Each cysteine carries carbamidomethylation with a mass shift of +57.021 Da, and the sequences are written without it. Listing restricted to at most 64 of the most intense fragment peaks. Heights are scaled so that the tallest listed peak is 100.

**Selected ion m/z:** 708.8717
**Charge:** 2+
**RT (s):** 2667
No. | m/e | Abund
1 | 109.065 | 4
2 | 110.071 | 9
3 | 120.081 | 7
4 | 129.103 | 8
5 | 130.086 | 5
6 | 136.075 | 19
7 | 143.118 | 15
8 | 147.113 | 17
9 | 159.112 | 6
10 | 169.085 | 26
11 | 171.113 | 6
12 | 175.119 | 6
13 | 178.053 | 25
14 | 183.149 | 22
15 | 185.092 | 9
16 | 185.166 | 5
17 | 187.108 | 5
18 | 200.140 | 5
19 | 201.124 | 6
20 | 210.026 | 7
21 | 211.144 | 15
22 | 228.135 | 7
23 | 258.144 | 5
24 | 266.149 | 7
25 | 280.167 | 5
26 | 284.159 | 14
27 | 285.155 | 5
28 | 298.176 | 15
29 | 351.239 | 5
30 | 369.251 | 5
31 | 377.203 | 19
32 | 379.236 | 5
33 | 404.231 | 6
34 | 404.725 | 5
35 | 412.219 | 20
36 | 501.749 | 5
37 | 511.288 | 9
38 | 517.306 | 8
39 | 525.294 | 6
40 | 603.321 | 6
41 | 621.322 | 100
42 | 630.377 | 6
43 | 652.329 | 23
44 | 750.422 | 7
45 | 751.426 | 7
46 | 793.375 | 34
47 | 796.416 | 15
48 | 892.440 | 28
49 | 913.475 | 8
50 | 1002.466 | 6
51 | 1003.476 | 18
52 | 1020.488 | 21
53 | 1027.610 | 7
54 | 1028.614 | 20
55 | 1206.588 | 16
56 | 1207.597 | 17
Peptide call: LPSVQVGDPFTEK
Probability: 99%
Modified residues: none
Molecular formula: C64H101N15O21
Calculated monoisotopic mass: 1415.7296 Da
Mass error: -0.6 ppm
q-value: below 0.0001
Taxon: Amycolatopsis mediterranei
Measured neutral mass: 1415.729 Da
Residues whose order the peaks leave open: G7-D8, P9-F10, T11-E12
Peak annotations: 120.081 immonium F, 129.103 y1-H2O, 130.086 y1-NH3, 147.113 y1, 159.112 int. SV-CO, 183.149 a2, 185.092 int. PS, 187.108 int. SV, 200.140 int. VQ-CO, 211.144 b2, 228.135 int. VQ, 258.144 y2-H2O, 266.149 int. PSV-H2O, 280.167 b3-H2O, 284.159 int. PSV, 285.155 int. QVG, 298.176 b3, 377.203 y3, 379.236 b4-H2O, 412.219 int. PSVQ, 501.749 y9-H2O++, 511.288 int. PSVQV, 603.321 y5-H2O, 621.322 y5, 652.329 y12++, 793.375 y7, 796.416 b8, 892.440 y8, 1003.476 y9-NH3, 1020.488 y9, 1206.588 y11, 1207.597 y11 isotope

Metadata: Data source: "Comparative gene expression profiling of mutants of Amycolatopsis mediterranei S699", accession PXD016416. Source species: Amycolatopsis mediterranei S699. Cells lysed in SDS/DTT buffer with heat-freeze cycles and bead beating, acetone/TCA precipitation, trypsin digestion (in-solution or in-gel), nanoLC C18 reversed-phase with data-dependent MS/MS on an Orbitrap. Conditions of this sample: material: cells. Protease for the digest: trypsin. Spectra from Q Exactive.